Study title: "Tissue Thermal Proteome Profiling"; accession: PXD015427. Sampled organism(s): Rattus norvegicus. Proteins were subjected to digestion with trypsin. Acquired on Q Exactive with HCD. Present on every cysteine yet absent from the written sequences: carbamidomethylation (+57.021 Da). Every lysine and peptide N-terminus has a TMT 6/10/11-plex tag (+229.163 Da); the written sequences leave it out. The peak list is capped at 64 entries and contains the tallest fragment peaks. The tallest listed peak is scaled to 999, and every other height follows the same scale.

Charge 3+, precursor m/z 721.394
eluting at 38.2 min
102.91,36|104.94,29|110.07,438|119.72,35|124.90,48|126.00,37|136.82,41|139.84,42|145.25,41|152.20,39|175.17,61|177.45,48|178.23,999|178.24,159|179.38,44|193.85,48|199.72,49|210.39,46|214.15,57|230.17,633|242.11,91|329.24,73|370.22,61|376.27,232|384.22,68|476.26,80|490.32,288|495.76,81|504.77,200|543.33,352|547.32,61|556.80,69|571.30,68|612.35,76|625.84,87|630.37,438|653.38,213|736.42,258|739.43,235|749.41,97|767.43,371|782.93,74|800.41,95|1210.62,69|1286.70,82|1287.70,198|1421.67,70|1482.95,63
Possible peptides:
* VVDSHPSGLQLM(ox)YNK | confident, 99%
Modified residues: oxidation on M12; Elemental formula: C90[13C]8H158N22[15N]2O28S; Bonds covered: 10 of 14; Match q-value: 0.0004; Organism: Rattus norvegicus
Assignments:
imm(H) 110.07
cleaved tag 230.17
int PSG 242.11
b1 329.24
y1 376.27
b5(2+) 384.22
b7(2+) 476.26
y2 490.32
b8-H2O(2+) 495.76
b8(2+) 504.77
b3 543.33
b4-H2O 612.35
b4 630.37
y3 653.38
y4-CH4SO 736.42
a5 739.43
b5-H2O 749.41
b5 767.43
y4 800.41